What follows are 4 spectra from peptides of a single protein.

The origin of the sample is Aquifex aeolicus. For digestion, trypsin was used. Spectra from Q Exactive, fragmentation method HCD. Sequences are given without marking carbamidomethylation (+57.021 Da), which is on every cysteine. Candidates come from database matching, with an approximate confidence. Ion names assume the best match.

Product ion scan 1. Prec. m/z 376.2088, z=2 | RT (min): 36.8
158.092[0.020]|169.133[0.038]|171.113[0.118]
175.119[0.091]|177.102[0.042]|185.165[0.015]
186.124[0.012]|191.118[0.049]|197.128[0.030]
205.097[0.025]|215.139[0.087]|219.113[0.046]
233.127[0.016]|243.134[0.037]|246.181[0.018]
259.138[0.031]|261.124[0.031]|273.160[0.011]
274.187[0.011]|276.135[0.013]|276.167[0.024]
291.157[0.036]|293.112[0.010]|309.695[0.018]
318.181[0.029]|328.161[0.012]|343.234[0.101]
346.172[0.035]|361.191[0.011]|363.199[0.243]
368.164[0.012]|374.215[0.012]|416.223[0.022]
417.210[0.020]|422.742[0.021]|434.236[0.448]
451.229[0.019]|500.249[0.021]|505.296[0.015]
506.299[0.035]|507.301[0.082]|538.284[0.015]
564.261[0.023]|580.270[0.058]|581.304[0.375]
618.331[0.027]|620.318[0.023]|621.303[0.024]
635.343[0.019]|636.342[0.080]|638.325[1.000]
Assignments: 175.119 is y1; 276.167 is y2; 363.199 is y3; 434.236 is y4; 581.304 is y5; 291.157 is y5++; 638.325 is y6; 171.113 is b2; 318.181 is b3; 158.092 is y1-NH3; 259.138 is y2-NH3; 346.172 is y3-NH3; 416.223 is y4-H2O; 417.210 is y4-NH3; 620.318 is y6-H2O; 621.303 is y6-NH3; 177.102 is internal-GF-CO; 191.118 is internal-FA-CO; 205.097 is internal-GF; 219.113 is internal-FA; 276.135 is internal-GFA
Best candidate: LGFASTR
Chance of being right: 0.99

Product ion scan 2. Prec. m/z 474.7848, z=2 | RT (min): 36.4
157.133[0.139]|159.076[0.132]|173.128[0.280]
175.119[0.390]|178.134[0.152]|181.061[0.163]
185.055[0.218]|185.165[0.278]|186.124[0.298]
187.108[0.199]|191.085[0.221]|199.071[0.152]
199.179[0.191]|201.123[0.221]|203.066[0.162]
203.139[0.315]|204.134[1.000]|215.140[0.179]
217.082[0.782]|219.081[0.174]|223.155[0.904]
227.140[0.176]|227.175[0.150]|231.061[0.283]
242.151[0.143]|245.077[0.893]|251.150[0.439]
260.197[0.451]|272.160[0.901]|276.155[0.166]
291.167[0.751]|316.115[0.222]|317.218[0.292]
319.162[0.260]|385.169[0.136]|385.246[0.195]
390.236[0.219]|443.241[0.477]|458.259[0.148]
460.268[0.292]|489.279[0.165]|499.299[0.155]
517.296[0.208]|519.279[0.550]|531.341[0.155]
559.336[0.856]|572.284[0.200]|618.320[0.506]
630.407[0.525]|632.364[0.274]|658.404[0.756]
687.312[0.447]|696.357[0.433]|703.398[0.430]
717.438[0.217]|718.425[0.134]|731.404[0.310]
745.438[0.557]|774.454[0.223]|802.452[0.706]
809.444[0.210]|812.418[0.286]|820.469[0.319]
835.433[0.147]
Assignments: 204.134 is y2; 291.167 is y3; 390.236 is y4; 460.268 is b4; 559.336 is b5; 658.404 is b6; 745.438 is b7; 802.452 is b8; 186.124 is y2-H2O; 187.108 is y2-NH3; 774.454 is y8-H2O; 443.241 is b4-NH3; 531.341 is a5; 630.407 is a6; 717.438 is a7; 385.246 is internal-VVVS
Best candidate: RFGVVVSGK
Chance of being right: 0.99

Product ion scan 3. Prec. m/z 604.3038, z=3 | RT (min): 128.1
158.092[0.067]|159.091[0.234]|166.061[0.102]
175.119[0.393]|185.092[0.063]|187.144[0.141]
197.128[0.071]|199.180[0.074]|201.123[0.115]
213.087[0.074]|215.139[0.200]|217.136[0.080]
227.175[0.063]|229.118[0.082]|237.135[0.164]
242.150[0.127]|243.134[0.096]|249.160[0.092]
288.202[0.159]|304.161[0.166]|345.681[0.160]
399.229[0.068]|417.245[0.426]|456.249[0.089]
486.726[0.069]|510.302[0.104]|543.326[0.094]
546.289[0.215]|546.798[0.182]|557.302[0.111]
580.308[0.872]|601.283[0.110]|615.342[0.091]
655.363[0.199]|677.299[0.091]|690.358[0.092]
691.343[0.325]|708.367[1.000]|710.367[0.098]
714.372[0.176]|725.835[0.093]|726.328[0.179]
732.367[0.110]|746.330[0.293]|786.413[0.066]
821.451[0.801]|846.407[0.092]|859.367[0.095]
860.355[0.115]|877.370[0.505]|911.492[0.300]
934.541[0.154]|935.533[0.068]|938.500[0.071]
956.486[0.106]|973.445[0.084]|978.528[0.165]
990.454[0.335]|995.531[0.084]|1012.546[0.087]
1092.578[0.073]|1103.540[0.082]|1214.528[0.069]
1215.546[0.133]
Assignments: 175.119 is y1; 304.161 is y2; 417.245 is y3; 580.308 is y4; 708.367 is y5; 821.451 is y6; 934.541 is y7; 746.330 is b7; 877.370 is b8; 990.454 is b9; 1103.540 is b10; 158.092 is y1-NH3; 690.358 is y5-H2O; 691.343 is y5-NH3; 345.681 is y5-H2O++; 859.367 is b8-H2O; 486.726 is b9-H2O++; 199.180 is internal-LL-CO; 215.139 is internal-LE-CO; 227.175 is internal-LL; 242.150 is internal-LQ; 243.134 is internal-LE
Best candidate: SKENTGEMLLQYLER
Chance of being right: 0.99

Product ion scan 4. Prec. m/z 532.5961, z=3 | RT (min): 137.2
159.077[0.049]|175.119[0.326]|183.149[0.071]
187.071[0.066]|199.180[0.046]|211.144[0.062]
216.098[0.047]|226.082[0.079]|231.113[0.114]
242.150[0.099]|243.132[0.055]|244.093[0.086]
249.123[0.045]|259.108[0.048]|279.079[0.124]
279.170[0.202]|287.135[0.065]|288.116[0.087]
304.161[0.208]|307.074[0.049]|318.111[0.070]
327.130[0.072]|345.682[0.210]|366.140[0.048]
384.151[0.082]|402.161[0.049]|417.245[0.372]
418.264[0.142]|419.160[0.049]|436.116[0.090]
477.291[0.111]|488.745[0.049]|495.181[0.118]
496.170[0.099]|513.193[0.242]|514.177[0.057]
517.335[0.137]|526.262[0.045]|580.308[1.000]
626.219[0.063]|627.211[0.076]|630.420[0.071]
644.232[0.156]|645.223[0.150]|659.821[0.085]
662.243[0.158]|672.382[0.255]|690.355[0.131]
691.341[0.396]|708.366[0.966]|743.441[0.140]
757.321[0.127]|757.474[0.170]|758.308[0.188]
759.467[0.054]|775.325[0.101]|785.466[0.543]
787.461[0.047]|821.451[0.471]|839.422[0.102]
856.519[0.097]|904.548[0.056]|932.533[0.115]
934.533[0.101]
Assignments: 175.119 is y1; 304.161 is y2; 417.245 is y3; 580.308 is y4; 708.366 is y5; 821.451 is y6; 934.533 is y7; 244.093 is b2; 402.161 is b4; 662.243 is b6; 775.325 is b7; 287.135 is y2-NH3; 690.355 is y5-H2O; 691.341 is y5-NH3; 345.682 is y5-H2O++; 226.082 is b2-H2O; 327.130 is b3-H2O; 384.151 is b4-H2O; 513.193 is b5-H2O; 514.177 is b5-NH3; 644.232 is b6-H2O; 645.223 is b6-NH3; 757.321 is b7-H2O; 758.308 is b7-NH3; 216.098 is a2; 159.077 is internal-TG; 187.071 is internal-GE; 242.150 is internal-LQ; 243.132 is internal-LE; 288.116 is internal-TGE; 318.111 is internal-GEM; 419.160 is internal-TGEM
Best candidate: ENTGEMLLQYLER
Chance of being right: 0.99

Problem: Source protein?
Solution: Small ribosomal subunit protein uS4 (rpsD, O66484).

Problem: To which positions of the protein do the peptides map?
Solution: RFGVVVSGK (14-22), SKENTGEMLLQYLER (84-98), ENTGEMLLQYLER (86-98), LGFASTR (107-113).

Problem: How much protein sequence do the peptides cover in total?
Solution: Out of 211 residues, 31; that is 15%.